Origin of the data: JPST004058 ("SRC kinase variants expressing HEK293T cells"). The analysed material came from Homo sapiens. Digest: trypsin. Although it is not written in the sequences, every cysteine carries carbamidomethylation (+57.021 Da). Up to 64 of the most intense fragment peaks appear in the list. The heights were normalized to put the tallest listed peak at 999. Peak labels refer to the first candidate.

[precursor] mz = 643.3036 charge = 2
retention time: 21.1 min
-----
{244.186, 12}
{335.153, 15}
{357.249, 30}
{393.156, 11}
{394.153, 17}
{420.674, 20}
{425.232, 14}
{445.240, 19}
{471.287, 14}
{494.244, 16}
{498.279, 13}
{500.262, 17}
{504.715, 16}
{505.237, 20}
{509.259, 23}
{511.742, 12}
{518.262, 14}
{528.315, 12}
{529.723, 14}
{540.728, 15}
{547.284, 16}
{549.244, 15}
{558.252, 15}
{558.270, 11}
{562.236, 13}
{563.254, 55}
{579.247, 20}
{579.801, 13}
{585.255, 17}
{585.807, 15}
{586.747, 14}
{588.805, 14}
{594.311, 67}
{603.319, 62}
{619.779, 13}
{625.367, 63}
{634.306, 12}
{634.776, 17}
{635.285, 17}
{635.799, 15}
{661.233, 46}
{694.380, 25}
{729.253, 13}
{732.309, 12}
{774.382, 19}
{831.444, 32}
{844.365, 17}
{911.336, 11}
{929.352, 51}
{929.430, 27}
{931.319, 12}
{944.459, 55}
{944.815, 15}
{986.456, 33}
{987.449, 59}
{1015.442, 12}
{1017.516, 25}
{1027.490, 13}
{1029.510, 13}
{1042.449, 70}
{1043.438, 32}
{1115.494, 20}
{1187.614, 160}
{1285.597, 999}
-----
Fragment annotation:
357.249	y_3
471.287	y_4
528.315	y_5
625.367	y_6
929.430	y_8
986.456	y_9
1115.494	y_10
558.252	y_10^2+
494.244	b_5
661.233	b_6
929.352	b_9
1042.449	b_10
694.380	y_7-98
831.444	y_8-98
1017.516	y_10-98
509.259	y_10-98^2+
549.244	y_10-18^2+
563.254	b_6-98
911.336	b_9-18
944.459	b_10-98
594.311	precursor-98^2+
634.306	precursor-18^2+
634.776	precursor-17^2+
1285.597	precursor
Possible sequences: {"GIEGHS[Phospho]PGNLPK": "very high, 99%"}
Calculated monoisotopic mass: 1284.5864 Da
Mass error: +4.9 ppm
Matched intensity: 67%
Cleavages seen: 9 of 11
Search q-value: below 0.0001
Protein's organism: Homo sapiens
Residues whose order the peaks leave open: G1-I2, P11-K12